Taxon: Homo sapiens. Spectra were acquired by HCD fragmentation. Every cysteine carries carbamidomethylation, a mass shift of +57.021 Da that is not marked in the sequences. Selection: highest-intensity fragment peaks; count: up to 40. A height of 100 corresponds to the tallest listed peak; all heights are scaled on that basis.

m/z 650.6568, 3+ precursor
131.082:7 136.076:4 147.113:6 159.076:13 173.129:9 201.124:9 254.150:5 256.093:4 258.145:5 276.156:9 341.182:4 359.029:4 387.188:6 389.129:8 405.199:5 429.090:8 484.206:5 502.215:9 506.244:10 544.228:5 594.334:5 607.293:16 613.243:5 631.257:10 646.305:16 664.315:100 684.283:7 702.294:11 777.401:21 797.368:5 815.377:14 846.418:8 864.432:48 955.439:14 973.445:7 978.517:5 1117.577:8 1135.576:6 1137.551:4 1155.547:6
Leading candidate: ASDDLEALGTLSLGTTEEK (confidence 0.99)
Modifications: none; Formula: C81H136N20O35; Share of listed intensity explained: 90%; Source protein: NCK-interacting protein with SH3 domain (NCKIPSD, Q9NZQ3); Residues whose order the peaks leave open: A1-S2, G9-T10
Annotated peaks: 664.32: y6 | 864.43: y8 | 777.40: y7 | 646.31: y6-H2O | 607.29: y5 | 815.38: b8 | 955.44: b10-H2O | 159.08: b2 | 702.29: b7 | 631.26: b6 | 506.24: y4 | 201.12: internal-LS | 173.13: internal-LS-CO | 276.16: y2 | 502.22: b5 | 1117.58: y11-H2O | 846.42: y8-H2O | 389.13: b4 | 131.08: a2 | 684.28: b7-H2O | 973.45: b10 | 387.19: y3-H2O | 1135.58: y11 | 1155.55: b12-H2O | 147.11: y1 | 613.24: b6-H2O | 797.37: b8-H2O | 258.15: y2-H2O | 484.21: b5-H2O | 405.20: y3 | 256.09: b3-H2O